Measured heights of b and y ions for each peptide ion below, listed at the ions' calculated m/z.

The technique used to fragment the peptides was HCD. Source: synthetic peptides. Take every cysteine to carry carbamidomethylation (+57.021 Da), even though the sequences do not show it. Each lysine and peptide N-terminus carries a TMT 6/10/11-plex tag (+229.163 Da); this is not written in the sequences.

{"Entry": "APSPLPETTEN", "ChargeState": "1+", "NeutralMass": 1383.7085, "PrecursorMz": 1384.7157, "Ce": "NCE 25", "Mz": [301.207,398.260,485.292,690.294,695.429,792.482,803.378,900.431,921.524,1022.572,1084.516,1123.620,1252.662], "ab": [15.0,2.0,25.0,32.0,100.0,2.0,1.0,23.0,18.0,12.0,72.0,9.0,22.0], "annotation": ["b1","b2","b3","y6","b5","b6","y7","y8","b7","b8","y10","b9","b10"]}

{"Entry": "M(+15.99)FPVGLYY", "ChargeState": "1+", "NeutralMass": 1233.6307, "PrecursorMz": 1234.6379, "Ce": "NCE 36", "Mz": [182.081,345.145,377.206,524.274,621.327,711.371,720.395,777.417,858.440,890.501], "ab": [2.0,17.0,100.0,51.0,9.0,12.0,12.0,18.0,6.0,6.0], "annotation": ["y1","y2","b1","b2","b3","y6","b4","b5","y7","b6"]}

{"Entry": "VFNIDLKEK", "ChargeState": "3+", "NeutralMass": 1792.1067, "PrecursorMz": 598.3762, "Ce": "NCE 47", "Mz": [329.239,376.276,431.792,476.307,488.334,505.318,545.847,590.350,602.389,644.905,659.411,703.434,732.945,818.461,862.576,931.545,975.660,1090.687], "ab": [100.0,74.0,4.0,41.0,40.0,46.0,6.0,61.0,3.0,3.0,4.0,12.0,4.0,54.0,7.0,8.0,5.0,5.0], "annotation": ["b1","y1","y3^2","b2","y4^2","y2","y5^2","b3","y6^2","b7^2","y7^2","b4","y8^2","b5","y3","b6","y4","y5"]}

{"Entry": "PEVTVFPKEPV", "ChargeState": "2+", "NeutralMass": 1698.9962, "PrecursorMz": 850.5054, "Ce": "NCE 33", "Mz": [215.139,456.266,555.334,656.382,678.918,743.440,755.450,791.966,798.492,902.518,945.561,1044.629,1145.677,1244.745,1373.788], "ab": [6.0,24.0,19.0,17.0,21.0,100.0,23.0,15.0,46.0,35.0,22.0,8.0,10.0,7.0,3.0], "annotation": ["y2","b2","b3","b4","b8^2","b9^2","b5","b10^2","y5","b6","y6","y7","y8","y9","y10"]}

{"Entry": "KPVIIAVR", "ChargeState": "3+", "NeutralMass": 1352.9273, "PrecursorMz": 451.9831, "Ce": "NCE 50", "Mz": [175.119,274.187,294.218,342.744,345.224,392.278,448.820,458.309,505.362,571.393,587.428,670.461,684.481,767.514,783.549,896.633], "ab": [100.0,7.0,25.0,14.0,10.0,51.0,13.0,11.0,2.0,8.0,10.0,4.0,2.0,13.0,4.0,1.0], "annotation": ["y1","y2","b1^2","b2^2","y3","b3^2","b4^2","y4","b5^2","y5","b1","y6","b2","y7","b3","b4"]}

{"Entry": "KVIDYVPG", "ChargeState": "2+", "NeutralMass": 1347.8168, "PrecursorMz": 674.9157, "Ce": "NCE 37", "Mz": [173.092,272.160,457.807,539.339,587.428,588.873,686.497,799.581,914.608,1077.671,1176.739], "ab": [34.0,1.0,100.0,41.0,4.0,11.0,2.0,1.0,10.0,7.0,2.0], "annotation": ["y2","y3","b4^2","b5^2","b1","b6^2","b2","b3","b4","b5","b6"]}

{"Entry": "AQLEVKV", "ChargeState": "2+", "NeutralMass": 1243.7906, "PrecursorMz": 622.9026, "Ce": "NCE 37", "Mz": [118.086,301.207,429.266,475.344,542.350,564.363,574.413,671.393,703.455,770.461,816.539,944.598], "ab": [5.0,93.0,79.0,73.0,47.0,91.0,71.0,100.0,56.0,63.0,50.0,44.0], "annotation": ["y1","b1","b2","y2","b3","b6^2","y3","b4","y4","b5","y5","y6"]}

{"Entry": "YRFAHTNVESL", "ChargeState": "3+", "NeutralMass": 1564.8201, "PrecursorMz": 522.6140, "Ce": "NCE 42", "Mz": [110.071,132.102,219.134,275.171,384.224,393.234,452.753,503.277,549.335,560.298,609.833,674.354,696.403,767.440,904.499,1119.590], "ab": [28.0,48.0,28.0,3.0,5.0,3.0,38.0,17.0,2.0,100.0,10.0,6.0,2.0,3.0,3.0,1.0], "annotation": ["immonium H","y1","y2","b2^2","b4^2","b1","b5^2","b6^2","b2","b7^2","b8^2","b9^2","b3","b4","b5","b7"]}

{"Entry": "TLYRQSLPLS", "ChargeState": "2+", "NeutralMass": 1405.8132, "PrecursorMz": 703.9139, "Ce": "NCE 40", "Mz": [219.134,316.187,331.218,444.302,446.266,489.782,546.324,594.851,607.365,651.393,763.466,800.462,963.526,978.557,1076.610,1091.641], "ab": [25.3,76.9,65.3,100.0,18.9,94.7,50.5,62.1,79.0,16.8,30.5,9.5,23.2,33.7,29.5,30.5], "annotation": ["y2","y3","b1","b2","b5^2","b6^2","b7^2","b8^2","b3","b9^2","b4","y7","y8","b6","y9","b7"]}